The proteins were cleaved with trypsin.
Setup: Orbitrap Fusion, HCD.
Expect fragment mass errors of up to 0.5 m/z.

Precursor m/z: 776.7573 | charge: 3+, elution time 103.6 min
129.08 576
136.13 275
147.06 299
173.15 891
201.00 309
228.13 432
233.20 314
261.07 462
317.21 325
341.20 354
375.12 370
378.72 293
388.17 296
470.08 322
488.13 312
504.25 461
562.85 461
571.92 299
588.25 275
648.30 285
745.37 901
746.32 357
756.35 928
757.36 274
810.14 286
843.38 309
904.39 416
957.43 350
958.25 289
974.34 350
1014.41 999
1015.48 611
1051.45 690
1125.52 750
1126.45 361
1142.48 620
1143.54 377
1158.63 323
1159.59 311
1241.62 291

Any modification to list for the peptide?
No, none.

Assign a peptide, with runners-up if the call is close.
SIDNGIFVQLVQGNSPASLAGLK
Confidence in the match: 99%
Not ruled out: none

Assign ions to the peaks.
1014.41 -> y11; 756.35 -> y8; 173.15 -> a2; 1142.48 -> y12; 1015.48 -> y11 iso1; 129.08 -> y1-H2O; 1143.54 -> y12 iso1; 957.43 -> y10; 974.34 -> b9; 317.21 -> y3; 470.08 -> b5-NH3; 201.00 -> b2; 843.38 -> y9; 571.92 -> y12²⁺; 147.06 -> y1; 388.17 -> y4; 378.72 -> y8²⁺; 1241.62 -> y13; 588.25 -> y6; 757.36 -> y8 iso1

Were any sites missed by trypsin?
None.

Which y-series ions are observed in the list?
y1, y3, y4, y6, y8, y9, y10, y11, y12 and y13.

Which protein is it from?
MGC81274 protein (sdcbp.L, Q66JA3), residues 128 to 150.